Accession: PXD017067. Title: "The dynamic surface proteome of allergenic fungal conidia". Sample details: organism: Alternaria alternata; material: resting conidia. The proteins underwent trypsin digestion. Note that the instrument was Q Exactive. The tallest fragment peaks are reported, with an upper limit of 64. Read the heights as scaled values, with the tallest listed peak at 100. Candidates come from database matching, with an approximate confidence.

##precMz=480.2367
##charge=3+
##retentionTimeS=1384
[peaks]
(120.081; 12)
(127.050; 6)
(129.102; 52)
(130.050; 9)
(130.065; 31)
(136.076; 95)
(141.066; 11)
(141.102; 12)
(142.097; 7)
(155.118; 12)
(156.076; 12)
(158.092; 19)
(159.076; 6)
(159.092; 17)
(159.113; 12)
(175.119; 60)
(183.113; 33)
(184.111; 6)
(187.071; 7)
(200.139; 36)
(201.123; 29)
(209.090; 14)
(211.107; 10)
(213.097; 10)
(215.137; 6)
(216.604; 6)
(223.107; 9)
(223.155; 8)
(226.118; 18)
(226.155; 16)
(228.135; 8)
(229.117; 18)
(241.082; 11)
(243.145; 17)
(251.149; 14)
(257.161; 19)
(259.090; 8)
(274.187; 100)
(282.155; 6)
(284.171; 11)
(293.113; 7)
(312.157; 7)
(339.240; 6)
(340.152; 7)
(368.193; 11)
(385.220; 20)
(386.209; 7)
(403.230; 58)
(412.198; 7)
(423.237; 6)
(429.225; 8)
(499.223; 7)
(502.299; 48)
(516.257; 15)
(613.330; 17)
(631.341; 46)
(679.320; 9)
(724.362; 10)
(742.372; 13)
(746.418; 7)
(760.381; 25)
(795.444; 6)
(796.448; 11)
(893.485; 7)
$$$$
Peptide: NKWSYEEVEVR 0.99
PTMs: none; Calculated mass: 1437.6888 Da; Share of listed intensity explained: 58%; Bond coverage: 9 of 10; Neutral mass: 1437.688 Da; Specificity: one end was not made by the enzyme; Order taken from the database: N1-K2
Fragment ions: 136.076 immonium Y, 158.092 y1-NH3, 159.092 immonium W, 175.119 y1, 201.123 int(EV-CO), 211.107 int(EV-H2O), 226.118 b2-NH3, 229.117 int(EV), 243.145 b2, 257.161 y2-NH3, 274.187 y2, 293.113 int(YE), 385.220 y3-H2O, 403.230 y3, 412.198 b3-NH3, 429.225 b3, 502.299 y4, 516.257 b4, 613.330 y5-H2O, 631.341 y5, 679.320 b5, 742.372 y6-H2O, 760.381 y6